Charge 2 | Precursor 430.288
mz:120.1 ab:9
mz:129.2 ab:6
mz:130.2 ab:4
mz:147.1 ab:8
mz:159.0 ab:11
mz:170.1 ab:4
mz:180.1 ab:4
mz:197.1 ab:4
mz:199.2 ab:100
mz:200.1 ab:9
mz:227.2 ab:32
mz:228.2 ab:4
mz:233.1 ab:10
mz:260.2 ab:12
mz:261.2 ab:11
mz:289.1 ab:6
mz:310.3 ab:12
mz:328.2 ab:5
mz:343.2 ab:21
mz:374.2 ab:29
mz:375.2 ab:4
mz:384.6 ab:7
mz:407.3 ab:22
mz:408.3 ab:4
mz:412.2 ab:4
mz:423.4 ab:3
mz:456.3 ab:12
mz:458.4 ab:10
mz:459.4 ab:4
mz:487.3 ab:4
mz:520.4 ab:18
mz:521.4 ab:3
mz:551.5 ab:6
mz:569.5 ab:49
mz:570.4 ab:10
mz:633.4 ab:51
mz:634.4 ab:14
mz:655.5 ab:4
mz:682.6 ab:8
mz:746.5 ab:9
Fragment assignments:
y1+ +K 147.1
y2+ +L 260.2
y3+ +M(ox) 407.3
y4+ +I 520.4
y5+ +L 633.4
y6+ +I 746.5
b2+ +LI 227.2
y1-H2O+ 129.2
a2+ 199.2
y3+ iso1 408.3
y4+ iso1 521.4
y5+ iso1 634.4
Leading candidate: LILIM(ox)LK - 99%
Modified residues: oxidation on M5; Elemental formula: C41H78N8O9S; Calculated monoisotopic mass: 858.5612 Da; Cleavages seen: 6 of 6; Precursor neutral mass: 858.561 Da

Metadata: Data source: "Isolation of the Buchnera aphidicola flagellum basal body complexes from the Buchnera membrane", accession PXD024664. Derived from Buchnera aphidicola str. APS (Acyrthosiphon pisum). Tests a procedure to isolate flagellum basal body complexes from the membrane of the aphid endosymbiont Buchnera aphidicola. Samples were taken at five successive purification steps (lysate, pH 10, first spin, third spin, final pellet) and analysed by proteomics to follow the enrichment of flagellum-related proteins. Conditions of this sample: strain: APS (symbiont of Acyrthosiphon pisum); material: Buchnera cells isolated from pea aphids; host: Acyrthosiphon pisum line LSR1, 4th instar. Protein cleavage by trypsin. Spectrometer: Orbitrap Fusion. The fragment scans are low resolution (about ±0.5 m/z).